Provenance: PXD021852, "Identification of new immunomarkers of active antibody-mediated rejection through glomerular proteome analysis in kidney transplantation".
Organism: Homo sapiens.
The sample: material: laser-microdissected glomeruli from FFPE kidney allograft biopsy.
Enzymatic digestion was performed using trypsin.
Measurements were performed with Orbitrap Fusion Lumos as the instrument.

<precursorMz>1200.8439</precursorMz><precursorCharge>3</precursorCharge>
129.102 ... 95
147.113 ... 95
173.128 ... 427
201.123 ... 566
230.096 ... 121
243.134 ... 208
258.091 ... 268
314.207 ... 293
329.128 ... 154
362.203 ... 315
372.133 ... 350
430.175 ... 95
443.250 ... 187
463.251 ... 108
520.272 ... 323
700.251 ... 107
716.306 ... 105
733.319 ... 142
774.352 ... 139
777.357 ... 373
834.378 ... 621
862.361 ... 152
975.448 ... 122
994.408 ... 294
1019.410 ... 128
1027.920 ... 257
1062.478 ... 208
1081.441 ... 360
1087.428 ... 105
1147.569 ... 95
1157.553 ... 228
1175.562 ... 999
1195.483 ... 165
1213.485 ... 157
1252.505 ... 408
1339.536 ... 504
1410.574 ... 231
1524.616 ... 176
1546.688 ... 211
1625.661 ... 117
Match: SLLESEDC(cam)KLPC(cam)NPC(cam)ATTNASGNSC(cam)GPC(cam)GTSQK
Confidence: 99%
Other possibilities: none in contention
Modified residues: carbamidomethylation on C8, carbamidomethylation on C12, carbamidomethylation on C15, carbamidomethylation on C25 and carbamidomethylation on C28; Calculated mass: 3599.5055 Da; Intensity explained: 94%; Backbone bonds with an ion: 21 of 32; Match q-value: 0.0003; Organism: Homo sapiens; Measured neutral mass: 3599.510 Da; Order not fixed by the main ion series: S1-L2, S5-D7, C8-K9, P11-N13, P14-T17, P27-C28, S31-Q32
Identified fragments:
129.102 ... 95 <y1-H2O>
147.113 ... 95 <y1>
173.128 ... 427 <a2>
201.123 ... 566 <b2>
230.096 ... 121 <internal PC(cam)-CO>
243.134 ... 208 <internal LE>
258.091 ... 268 <internal PC(cam)>
314.207 ... 293 <b3>
329.128 ... 154 <internal PC(cam)A>
362.203 ... 315 <y3>
372.133 ... 350 <internal PC(cam)N>
430.175 ... 95 <internal PC(cam)AT>
443.250 ... 187 <b4>
463.251 ... 108 <y4>
520.272 ... 323 <y5>
700.251 ... 107 <internal PC(cam)NPC(cam)A>
716.306 ... 105 <n/a>
733.319 ... 142 <n/a>
774.352 ... 139 <b7>
777.357 ... 373 <y7>
834.378 ... 621 <y8>
862.361 ... 152 <n/a>
975.448 ... 122 <n/a>
994.408 ... 294 <y9>
1019.410 ... 128 <y20-NH3 2+>
1027.920 ... 257 <y20 2+>
1062.478 ... 208 <b9>
1081.441 ... 360 <y10>
1087.428 ... 105 <n/a>
1147.569 ... 95 <a10>
1157.553 ... 228 <b10-H2O>
1175.562 ... 999 <b10>
1195.483 ... 165 <y11>
1213.485 ... 157 <y23 2+>
1252.505 ... 408 <y12>
1339.536 ... 504 <y13>
1410.574 ... 231 <y14>
1524.616 ... 176 <y15>
1546.688 ... 211 <b13>
1625.661 ... 117 <y16>